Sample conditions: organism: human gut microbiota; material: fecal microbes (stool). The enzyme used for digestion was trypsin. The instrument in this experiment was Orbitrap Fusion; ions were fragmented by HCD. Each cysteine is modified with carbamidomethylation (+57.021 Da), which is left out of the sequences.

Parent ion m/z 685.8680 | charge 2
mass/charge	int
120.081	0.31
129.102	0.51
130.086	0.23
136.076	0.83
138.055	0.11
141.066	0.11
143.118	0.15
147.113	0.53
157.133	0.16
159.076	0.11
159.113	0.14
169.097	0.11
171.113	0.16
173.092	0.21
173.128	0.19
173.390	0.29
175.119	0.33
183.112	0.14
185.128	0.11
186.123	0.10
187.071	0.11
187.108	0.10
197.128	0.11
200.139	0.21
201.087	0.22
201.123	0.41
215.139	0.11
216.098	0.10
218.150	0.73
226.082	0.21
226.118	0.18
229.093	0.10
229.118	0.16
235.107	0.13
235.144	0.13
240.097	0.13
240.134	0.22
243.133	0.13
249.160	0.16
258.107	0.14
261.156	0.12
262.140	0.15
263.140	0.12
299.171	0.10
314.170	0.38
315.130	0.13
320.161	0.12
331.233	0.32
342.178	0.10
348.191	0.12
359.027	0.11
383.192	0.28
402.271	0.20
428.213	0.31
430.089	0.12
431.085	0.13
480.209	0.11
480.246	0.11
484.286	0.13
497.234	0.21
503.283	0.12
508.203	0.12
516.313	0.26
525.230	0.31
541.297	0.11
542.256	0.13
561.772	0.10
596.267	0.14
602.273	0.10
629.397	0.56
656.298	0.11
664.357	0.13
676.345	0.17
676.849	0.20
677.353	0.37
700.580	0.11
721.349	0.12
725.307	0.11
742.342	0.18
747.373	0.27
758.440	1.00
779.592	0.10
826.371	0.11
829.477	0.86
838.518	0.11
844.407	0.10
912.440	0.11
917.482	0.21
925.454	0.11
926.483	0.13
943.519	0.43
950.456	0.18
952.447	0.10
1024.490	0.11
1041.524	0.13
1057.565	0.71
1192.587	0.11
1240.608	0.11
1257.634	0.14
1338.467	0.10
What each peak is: 147.113 (y1 +K), 218.150 (y2 +A), 331.233 (y3 +L), 402.271 (y4 +A), 516.313 (y5 +N), 629.397 (y6 +L), 758.440 (y7 +E), 829.477 (y8 +A), 943.519 (y9 +N), 1057.565 (y10 +N), 1257.634 (y12 +GE[+14.0157]), 171.113 (b2 +LG), 314.170 (b3 +E[+14.0157]), 428.213 (b4 +N), 542.256 (b5 +N), 742.342 (b7 +AE), 129.102 (y1-H2O), 130.086 (y1-NH3), 200.139 (y2-H2O), 201.123 (y2-NH3), 1240.608 (y12-NH3), 525.230 (b5-NH3), 596.267 (b6-NH3), 725.307 (b7-NH3), 143.118 (a2), 677.353 (parent-NH3²⁺), 157.133 (internal AL-CO), 173.092 (internal GE[+14.0157]-CO), 185.128 (internal AL), 201.087 (internal GE[+14.0157]), 215.139 (internal EL-CO), 229.093 (internal NN), 240.097 (internal E[+14.0157]N-H2O), 243.133 (internal EL), 258.107 (internal E[+14.0157]N), 299.171 (internal LNA), 315.130 (internal GE[+14.0157]N)
Proposed sequence: LGE[+14.0157]NNAELNALAK
Est. probability: 90%
Competing matches: none found
PTMs: methylation on E3
Monoisotopic mass: 1369.7201 Da
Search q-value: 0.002